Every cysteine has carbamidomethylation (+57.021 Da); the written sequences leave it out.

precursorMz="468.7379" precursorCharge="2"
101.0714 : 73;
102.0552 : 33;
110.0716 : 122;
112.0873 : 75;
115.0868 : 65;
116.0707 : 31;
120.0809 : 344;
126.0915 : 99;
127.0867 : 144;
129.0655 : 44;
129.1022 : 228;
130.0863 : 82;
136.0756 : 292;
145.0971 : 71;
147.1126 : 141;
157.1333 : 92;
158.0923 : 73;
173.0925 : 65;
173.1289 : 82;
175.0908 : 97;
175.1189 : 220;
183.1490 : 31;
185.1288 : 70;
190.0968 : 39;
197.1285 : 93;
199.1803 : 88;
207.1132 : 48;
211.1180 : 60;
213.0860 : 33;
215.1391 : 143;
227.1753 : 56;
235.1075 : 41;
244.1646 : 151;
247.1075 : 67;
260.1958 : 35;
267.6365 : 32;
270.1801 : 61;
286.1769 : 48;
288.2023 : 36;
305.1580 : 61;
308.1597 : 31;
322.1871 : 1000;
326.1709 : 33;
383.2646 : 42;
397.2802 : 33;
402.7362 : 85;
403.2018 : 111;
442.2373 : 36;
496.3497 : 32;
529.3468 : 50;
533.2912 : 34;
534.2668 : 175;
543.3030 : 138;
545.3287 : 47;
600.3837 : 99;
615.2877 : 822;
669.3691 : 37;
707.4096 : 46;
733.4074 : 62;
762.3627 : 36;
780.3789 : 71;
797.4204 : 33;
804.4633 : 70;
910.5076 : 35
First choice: (+27.99)-FARPDFR - moderate, 75%
Labelled peaks: 322.1871 is y2; 615.2877 is b5; 120.0809 is imm. F; 175.1189 is y1; 534.2668 is y4; 112.0873 is imm. R-NH3; 158.0923 is y1-NH3; 247.1075 is b2; 305.1580 is y2-NH3; 762.3627 is b6; 213.0860 is internal-PD; 267.6365 is y4++

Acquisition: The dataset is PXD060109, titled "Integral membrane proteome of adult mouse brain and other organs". Species sampled: Mus musculus. Sample details: genotype: wild type; material: skeletal muscle; extract: integral membrane fraction (carbonate-extracted); time: adult. The protease here was trypsin.